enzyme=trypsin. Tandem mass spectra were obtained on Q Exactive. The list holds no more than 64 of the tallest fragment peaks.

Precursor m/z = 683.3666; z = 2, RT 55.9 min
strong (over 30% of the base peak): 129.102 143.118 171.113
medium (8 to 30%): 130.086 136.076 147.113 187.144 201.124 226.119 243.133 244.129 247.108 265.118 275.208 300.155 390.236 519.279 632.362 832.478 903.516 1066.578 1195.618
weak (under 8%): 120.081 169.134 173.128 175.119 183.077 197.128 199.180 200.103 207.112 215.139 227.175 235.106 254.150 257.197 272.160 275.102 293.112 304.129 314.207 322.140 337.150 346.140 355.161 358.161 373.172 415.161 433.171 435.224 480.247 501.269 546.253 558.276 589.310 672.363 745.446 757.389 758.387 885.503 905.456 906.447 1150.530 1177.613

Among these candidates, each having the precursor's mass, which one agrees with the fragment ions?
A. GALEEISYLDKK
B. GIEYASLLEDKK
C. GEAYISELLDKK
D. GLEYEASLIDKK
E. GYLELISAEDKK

B, peptide GIEYASLLEDKK. Matched b and y ions: 3 for A, 12 for B, 5 for C, 8 for D and 5 for E.

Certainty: 99%
Labelled peaks: 143.118 -> a2, 171.113 -> b2, 129.102 -> y1-18, 275.208 -> y2, 136.076 -> Y immonium, 832.478 -> y7, 903.516 -> y8, 300.155 -> b3, 265.118 -> EY-28 internal, 1066.578 -> y9, 147.113 -> y1, 632.362 -> y5, 390.236 -> y3, 519.279 -> y4, 244.129 -> DK internal, 130.086 -> y1-17, 1195.618 -> y10, 201.124 -> SL internal, 243.133 -> IE internal, 215.139 -> IE-28 internal, 745.446 -> y6, 358.161 -> LED internal, 293.112 -> EY internal, 501.269 -> y4-18, 272.160 -> a3, 355.161 -> EDK-18 internal, 373.172 -> EDK internal, 173.128 -> SL-28 internal, 314.207 -> SLL internal, 275.102 -> EY-18 internal, 257.197 -> y2-18, 322.140 -> YAS internal, 227.175 -> LL internal, 207.112 -> YA-28 internal, 1177.613 -> y10-18, 199.180 -> LL-28 internal, 235.106 -> YA internal, 304.129 -> YAS-18 internal, 885.503 -> y8-18, 435.224 -> YASL internal, 589.310 -> y10-18^2+